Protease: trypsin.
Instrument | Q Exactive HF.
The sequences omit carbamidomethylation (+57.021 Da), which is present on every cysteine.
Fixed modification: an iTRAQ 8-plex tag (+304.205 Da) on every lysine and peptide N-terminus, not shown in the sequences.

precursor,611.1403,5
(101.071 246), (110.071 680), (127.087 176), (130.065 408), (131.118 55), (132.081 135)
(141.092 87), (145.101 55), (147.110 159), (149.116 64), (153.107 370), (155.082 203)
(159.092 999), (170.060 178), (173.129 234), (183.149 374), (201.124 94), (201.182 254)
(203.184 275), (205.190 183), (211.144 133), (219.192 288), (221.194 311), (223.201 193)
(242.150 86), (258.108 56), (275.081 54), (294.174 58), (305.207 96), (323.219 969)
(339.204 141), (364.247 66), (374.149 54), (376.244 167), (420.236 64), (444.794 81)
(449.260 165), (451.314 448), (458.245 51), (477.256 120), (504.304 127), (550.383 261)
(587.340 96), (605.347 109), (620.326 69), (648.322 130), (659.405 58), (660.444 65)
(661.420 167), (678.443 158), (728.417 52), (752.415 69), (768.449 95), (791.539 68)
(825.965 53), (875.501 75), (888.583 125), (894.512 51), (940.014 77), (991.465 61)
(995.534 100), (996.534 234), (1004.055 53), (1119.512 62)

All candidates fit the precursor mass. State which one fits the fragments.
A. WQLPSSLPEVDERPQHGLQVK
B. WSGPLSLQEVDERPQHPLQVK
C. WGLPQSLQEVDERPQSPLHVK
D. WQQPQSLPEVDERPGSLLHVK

Answer: B
For the b and y ions, the match counts are 4 for A, 11 for B, 2 for C and 3 for D.

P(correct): 0.99
Fragment ions:
- 451.314: y1
- 550.383: y2
- 678.443: y3
- 791.539: y4
- 888.583: y5
- 444.794: y5 2+
- 768.449: y10 2+
- 825.965: y11 2+
- 875.501: y12 2+
- 940.014: y13 2+
- 1004.055: y14 2+
- 661.420: y3-NH3
- 995.534: y14-NH3 2+
- 339.204: internal-PLQ
- 101.071: Imm-Q
- 110.071: Imm-H
- 159.092: Imm-W